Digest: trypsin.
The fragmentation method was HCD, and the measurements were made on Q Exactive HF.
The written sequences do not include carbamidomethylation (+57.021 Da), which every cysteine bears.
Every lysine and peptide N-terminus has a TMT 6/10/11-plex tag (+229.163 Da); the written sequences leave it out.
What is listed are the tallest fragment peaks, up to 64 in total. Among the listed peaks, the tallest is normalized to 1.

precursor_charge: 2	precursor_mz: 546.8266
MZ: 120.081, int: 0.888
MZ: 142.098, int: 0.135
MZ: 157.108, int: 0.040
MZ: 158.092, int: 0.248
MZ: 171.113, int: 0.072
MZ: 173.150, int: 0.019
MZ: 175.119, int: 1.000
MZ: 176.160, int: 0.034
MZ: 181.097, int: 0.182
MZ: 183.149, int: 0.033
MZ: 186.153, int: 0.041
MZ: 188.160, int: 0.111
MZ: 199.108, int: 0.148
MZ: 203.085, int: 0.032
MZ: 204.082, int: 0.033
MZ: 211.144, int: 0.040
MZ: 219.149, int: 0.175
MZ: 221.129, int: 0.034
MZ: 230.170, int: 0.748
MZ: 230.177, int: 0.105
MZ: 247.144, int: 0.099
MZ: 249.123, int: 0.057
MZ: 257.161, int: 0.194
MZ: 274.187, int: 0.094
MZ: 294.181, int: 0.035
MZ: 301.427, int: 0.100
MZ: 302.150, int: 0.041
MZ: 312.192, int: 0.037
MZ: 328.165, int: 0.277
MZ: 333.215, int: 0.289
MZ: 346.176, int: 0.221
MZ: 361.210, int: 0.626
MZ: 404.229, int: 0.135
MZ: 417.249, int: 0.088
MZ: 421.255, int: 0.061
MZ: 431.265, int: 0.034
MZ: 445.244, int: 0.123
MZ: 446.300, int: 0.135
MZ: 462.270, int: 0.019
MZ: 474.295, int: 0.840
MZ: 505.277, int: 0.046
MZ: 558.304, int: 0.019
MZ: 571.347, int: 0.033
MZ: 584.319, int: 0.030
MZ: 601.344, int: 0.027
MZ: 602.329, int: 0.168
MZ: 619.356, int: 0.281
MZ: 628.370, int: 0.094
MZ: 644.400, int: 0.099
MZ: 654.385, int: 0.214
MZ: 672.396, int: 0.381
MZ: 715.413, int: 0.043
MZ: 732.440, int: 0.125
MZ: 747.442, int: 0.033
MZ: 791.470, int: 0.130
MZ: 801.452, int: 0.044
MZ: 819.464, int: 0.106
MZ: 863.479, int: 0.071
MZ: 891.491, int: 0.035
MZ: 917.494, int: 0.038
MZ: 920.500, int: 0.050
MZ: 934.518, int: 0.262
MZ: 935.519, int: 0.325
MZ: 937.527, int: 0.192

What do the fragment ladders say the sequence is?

Given a precursor m/z of 546.8266 and a charge of 2+, the neutral mass equals 1091.639 Da.

With water plus a proton (19.018) as the starting point, the y ladder from the C-terminus reads:
y1 175.119: +156.101 = R
y2 274.187: +99.068 = V
y3 421.255: +147.068 = F
y5 619.356: +198.101 = possibly P + T (order not shown)
y6 732.440: +113.084 = L/I
Subtracting the last y ion from MH+: 360.21 = M with the terminal +229.16

From the N-terminus, the b series, with one proton (1.007) as its origin:
b1 361.210: +360.203 = M with the terminal +229.16
b2 474.295: +113.085 = L/I
b3 571.347: +97.052 = P
b4 672.396: +101.049 = T
b5 819.464: +147.068 = F
Last b -> MH+ - H2O (whole peptide): 255.17 = possibly R + V (order not shown)

The assignment is MLPTFVR, and calculation gives its mass as 1091.636 Da. Note that the steps do not separate L from I.

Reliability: 99%
Fragment ions: imm(F) at 120.081 | y1-H2O at 157.108 | y1-NH3 at 158.092 | internal PT-CO at 171.113 | y1 at 175.119 | internal PT-H2O at 181.097 | internal LP-CO at 183.149 | internal PT at 199.108 | internal LP at 211.144 | internal FV-CO at 219.149 | internal TF-CO at 221.129 | intact tag at 230.170 | internal FV at 247.144 | internal TF at 249.123 | y2-NH3 at 257.161 | y2 at 274.187 | internal LPT-H2O at 294.181 | internal LPT at 312.192 | internal PTF-H2O at 328.165 | a1 at 333.215 | internal PTF at 346.176 | b1 at 361.210 | y3-NH3 at 404.229 | y3 at 421.255 | internal PTFV at 445.244 | a2 at 446.300 | b2 at 474.295 | y4-NH3 at 505.277 | b3 at 571.347 | y5-H2O at 601.344 | y5-NH3 at 602.329 | y5 at 619.356 | a4 at 644.400 | b4-H2O at 654.385 | b4 at 672.396 | y6-NH3 at 715.413 | y6 at 732.440 | a5 at 791.470 | b5-H2O at 801.452 | b5 at 819.464